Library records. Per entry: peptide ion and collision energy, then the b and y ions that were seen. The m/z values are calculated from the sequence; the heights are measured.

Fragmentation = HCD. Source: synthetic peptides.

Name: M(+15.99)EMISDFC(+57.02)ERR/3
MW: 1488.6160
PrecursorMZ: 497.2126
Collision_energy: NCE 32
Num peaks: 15
166.114 15 y2²⁺
175.119 26 y1
230.635 1 y3²⁺
277.085 20 b2
310.650 5 y4²⁺
331.220 15 y2
384.185 100 y5²⁺
408.126 14 b3
441.698 12 y6²⁺
460.263 1 y3
485.214 86 y7²⁺
541.756 92 y8²⁺
607.276 95 y9²⁺
671.798 33 y10²⁺
969.421 3 y7

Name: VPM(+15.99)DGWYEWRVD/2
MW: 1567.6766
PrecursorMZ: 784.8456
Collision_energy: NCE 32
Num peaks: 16
197.128 7 b2
233.113 3 y2
389.214 13 y3
459.191 4 b4
575.294 31 y4
668.793 12 b10²⁺
686.785 3 y10²⁺
702.292 3 b6
704.336 23 y5
735.311 100 y11²⁺
867.400 41 y6
994.398 3 b8
1053.479 11 y7
1110.500 33 y8
1225.527 38 y9
1372.563 15 y10

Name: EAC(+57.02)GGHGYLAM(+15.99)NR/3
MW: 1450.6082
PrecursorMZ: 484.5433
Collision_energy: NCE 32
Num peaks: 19
175.119 12 y1
201.087 8 b2
254.121 10 y4²⁺
289.162 20 y2
310.663 6 y5²⁺
361.118 2 b3
436.197 42 y3
473.198 4 b9²⁺
489.235 49 y8²⁺
507.234 100 y4
517.745 9 y9²⁺
546.256 100 y10²⁺
620.318 50 y5
626.271 60 y11²⁺
661.790 12 y12²⁺
669.241 2 b7
783.382 22 y6
840.403 65 y7
977.462 2 y8

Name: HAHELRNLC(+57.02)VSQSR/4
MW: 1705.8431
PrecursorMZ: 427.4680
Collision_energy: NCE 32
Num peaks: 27
173.585 4 b3²⁺
175.119 18 y1
209.103 40 b2
238.106 3 b4²⁺
262.151 20 y2
286.816 6 b7³⁺
294.648 2 b5²⁺
324.510 7 b8³⁺
346.162 5 b3
372.699 5 b6²⁺
377.854 3 b9³⁺
390.210 37 y3
429.720 36 b7²⁺
439.888 2 b11³⁺
475.205 5 b4
477.242 100 y4
486.262 40 b8²⁺
500.256 3 y12³⁺
560.288 3 y9²⁺
566.277 33 b9²⁺
576.310 24 y5
588.289 1 b5
615.812 1 b10²⁺
616.830 4 y10²⁺
681.351 4 y11²⁺
736.341 2 y6
971.517 1 b8

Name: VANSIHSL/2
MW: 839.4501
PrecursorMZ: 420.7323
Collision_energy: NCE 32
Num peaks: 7
110.071 66 immonium H
171.113 45 b2
356.193 100 y3
469.277 6 y4
556.309 18 y5
670.352 31 y6
741.389 46 y7

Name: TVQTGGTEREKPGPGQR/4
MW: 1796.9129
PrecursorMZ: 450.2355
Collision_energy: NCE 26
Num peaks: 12
201.123 29 b2
306.167 23 y6²⁺
329.182 3 b3
456.904 23 y13³⁺
490.587 68 y14³⁺
514.273 6 y5
533.273 100 y15³⁺
566.296 6 y16³⁺
611.326 23 y6
656.342 3 y12²⁺
684.853 35 y13²⁺
735.376 16 y14²⁺

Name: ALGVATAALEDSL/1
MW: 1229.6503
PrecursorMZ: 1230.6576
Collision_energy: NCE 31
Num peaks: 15
185.128 33 b2
242.150 43 b3
334.161 8 y3
341.218 63 b4
412.255 65 b5
463.203 18 y4
513.303 48 b6
576.288 14 y5
584.340 100 b7
647.325 10 y6
655.377 100 b8
768.461 24 b9
819.409 10 y8
897.504 8 b10
1099.563 9 b12